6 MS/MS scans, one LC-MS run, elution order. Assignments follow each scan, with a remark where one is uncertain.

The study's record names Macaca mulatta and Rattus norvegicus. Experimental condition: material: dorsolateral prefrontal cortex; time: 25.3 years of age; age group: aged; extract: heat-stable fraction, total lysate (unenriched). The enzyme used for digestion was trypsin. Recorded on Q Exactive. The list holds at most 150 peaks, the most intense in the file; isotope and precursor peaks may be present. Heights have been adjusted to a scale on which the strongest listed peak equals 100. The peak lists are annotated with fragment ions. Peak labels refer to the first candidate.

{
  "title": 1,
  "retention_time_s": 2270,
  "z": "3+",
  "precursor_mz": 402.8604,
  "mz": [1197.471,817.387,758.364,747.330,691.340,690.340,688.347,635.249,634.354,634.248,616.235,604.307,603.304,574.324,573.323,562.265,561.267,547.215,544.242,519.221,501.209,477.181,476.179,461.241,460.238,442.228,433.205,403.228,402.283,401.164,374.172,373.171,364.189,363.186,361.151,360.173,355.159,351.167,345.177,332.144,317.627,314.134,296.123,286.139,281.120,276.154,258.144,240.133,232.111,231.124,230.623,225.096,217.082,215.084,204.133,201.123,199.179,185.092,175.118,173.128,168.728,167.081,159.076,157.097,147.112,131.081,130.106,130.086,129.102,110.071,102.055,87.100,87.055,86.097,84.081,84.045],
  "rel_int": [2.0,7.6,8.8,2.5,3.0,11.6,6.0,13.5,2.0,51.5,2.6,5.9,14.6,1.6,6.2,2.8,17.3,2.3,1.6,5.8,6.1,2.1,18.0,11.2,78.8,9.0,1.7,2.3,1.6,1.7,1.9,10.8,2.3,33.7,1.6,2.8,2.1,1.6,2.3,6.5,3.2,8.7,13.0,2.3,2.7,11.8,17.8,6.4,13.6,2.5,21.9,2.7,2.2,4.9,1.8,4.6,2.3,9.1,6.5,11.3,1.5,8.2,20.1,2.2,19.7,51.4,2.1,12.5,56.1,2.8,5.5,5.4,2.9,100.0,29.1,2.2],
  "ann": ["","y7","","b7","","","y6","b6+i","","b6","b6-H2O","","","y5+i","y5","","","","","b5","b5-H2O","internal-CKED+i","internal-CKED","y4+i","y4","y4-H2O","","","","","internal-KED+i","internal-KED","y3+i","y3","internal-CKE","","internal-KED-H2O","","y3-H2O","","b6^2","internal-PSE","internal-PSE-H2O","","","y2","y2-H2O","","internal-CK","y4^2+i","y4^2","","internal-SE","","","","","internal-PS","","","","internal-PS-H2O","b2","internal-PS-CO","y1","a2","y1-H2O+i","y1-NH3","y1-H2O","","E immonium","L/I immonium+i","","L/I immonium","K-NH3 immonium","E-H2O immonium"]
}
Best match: SACKEDIPSEK
Est. probability: 0.99

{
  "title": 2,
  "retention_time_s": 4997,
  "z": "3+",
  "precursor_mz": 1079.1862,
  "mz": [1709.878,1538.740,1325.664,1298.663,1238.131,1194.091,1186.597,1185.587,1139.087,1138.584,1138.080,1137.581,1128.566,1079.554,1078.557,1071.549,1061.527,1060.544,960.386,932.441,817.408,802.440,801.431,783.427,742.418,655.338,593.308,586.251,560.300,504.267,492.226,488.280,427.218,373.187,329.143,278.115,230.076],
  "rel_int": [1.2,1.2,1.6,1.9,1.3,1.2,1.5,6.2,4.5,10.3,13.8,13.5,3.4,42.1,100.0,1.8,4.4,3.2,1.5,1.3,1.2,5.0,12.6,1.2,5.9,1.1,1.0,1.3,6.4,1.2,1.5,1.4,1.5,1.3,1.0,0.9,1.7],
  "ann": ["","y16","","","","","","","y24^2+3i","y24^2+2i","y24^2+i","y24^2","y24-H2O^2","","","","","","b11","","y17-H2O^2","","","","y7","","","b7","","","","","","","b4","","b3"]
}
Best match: DGGVAGESSAEPPQSGVGISTAGGQASHPQTLGAR via the M+2 peak
Est. probability: 0.60

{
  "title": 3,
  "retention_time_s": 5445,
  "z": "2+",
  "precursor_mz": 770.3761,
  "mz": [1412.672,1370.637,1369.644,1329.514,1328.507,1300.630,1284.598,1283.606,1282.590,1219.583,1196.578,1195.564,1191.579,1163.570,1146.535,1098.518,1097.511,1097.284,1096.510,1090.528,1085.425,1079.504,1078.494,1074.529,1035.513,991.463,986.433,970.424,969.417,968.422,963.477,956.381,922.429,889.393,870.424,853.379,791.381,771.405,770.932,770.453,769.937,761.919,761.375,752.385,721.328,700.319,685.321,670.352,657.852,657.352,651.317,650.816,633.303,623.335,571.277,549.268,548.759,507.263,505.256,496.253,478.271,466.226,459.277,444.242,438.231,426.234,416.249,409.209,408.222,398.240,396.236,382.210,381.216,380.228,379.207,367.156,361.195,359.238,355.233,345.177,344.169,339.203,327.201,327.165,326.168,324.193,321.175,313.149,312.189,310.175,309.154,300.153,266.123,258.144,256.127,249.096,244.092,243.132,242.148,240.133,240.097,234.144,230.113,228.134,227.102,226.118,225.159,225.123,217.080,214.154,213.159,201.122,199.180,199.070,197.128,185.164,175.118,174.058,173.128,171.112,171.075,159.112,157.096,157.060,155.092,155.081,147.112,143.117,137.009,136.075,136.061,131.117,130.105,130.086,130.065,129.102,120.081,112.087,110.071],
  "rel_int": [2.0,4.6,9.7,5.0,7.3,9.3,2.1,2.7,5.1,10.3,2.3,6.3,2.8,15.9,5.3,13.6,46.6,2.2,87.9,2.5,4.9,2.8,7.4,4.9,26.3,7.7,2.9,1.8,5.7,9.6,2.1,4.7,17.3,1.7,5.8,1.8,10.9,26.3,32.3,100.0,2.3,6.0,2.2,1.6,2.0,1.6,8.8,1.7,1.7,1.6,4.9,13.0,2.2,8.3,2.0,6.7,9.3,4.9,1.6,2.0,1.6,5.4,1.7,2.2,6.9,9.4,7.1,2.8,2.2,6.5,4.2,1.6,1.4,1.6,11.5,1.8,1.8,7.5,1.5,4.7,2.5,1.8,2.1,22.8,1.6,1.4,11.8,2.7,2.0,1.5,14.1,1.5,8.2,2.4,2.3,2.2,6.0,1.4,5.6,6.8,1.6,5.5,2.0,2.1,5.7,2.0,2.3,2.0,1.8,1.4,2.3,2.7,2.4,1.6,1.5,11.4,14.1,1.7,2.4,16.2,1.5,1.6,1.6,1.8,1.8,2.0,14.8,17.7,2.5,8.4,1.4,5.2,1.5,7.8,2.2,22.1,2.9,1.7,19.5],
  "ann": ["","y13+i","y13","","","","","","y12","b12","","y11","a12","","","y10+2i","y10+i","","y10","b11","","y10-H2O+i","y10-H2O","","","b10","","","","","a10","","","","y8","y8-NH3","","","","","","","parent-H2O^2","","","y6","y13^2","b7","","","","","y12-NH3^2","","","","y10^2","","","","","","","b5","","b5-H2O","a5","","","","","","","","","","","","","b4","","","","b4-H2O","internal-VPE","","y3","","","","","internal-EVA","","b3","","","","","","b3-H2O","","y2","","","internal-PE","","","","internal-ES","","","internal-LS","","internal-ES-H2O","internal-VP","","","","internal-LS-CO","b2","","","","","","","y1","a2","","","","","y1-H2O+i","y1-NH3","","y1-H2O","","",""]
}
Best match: GLSSVPEVAEVESSK with a sodium ion in place of a proton (+21.982 Da) (unlocalised)
Est. probability: 0.90

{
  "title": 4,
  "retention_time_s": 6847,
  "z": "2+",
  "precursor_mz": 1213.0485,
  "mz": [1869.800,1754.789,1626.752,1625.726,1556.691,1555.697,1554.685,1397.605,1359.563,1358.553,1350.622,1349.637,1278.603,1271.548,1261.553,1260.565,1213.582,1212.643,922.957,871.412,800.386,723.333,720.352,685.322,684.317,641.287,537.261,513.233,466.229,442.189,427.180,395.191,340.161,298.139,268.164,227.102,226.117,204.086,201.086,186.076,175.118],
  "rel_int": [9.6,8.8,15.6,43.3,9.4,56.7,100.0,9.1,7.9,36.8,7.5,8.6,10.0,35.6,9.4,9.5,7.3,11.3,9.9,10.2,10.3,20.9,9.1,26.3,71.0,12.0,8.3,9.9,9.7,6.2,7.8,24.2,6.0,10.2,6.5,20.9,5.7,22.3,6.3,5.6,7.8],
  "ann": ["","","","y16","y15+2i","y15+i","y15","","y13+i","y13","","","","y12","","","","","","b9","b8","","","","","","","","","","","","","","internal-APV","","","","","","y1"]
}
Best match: DALGDSLQAPVSPSSSTSSWCSSR
Est. probability: 0.60

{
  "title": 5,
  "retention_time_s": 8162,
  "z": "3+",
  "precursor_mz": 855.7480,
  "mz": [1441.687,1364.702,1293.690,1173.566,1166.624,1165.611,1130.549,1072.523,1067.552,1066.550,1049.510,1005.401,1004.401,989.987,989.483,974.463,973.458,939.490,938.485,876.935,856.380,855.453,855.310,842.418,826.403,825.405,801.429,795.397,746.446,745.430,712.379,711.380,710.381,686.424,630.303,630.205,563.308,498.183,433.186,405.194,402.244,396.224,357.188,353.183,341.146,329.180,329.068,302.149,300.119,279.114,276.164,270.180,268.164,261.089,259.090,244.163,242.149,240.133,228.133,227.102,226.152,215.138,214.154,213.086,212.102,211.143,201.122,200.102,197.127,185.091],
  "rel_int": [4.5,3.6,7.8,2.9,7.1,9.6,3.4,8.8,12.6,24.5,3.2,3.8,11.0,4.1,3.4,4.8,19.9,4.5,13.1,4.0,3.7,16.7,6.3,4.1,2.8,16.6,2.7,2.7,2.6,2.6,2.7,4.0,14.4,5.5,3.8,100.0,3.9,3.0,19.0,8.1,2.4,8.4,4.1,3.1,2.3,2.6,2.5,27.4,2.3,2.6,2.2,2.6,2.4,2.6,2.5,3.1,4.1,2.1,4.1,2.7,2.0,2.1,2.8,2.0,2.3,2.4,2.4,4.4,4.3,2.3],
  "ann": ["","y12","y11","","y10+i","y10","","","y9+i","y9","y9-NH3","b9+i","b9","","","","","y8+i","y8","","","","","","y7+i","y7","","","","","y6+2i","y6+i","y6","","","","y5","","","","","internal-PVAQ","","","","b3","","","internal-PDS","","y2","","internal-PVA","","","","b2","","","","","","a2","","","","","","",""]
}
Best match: QISC(cam)PDSSEPVAQVQLDFSTVTR via the M+1 peak
Est. probability: 0.98

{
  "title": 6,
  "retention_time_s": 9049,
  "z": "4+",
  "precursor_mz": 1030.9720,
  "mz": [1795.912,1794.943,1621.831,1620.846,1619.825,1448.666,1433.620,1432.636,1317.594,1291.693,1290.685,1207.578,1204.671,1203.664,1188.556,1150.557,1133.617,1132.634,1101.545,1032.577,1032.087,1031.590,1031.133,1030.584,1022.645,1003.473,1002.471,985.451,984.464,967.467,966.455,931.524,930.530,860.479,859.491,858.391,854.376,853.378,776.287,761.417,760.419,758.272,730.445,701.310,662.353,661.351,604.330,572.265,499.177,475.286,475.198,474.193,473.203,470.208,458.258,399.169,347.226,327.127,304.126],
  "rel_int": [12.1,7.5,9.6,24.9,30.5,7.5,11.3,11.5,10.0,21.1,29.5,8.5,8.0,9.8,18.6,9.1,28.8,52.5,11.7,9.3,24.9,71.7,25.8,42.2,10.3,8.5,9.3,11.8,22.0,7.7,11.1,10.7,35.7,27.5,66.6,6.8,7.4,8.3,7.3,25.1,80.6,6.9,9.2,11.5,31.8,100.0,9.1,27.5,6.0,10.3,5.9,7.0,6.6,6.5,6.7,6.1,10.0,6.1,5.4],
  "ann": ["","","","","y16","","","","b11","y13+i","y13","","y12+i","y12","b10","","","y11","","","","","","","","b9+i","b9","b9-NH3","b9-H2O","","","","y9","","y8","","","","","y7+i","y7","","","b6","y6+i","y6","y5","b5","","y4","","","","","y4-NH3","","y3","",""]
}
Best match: VESQQESTLWEMQSDNASSSFEPTMSATTAVVGEQISK via the M+1 peak
Est. probability: 0.85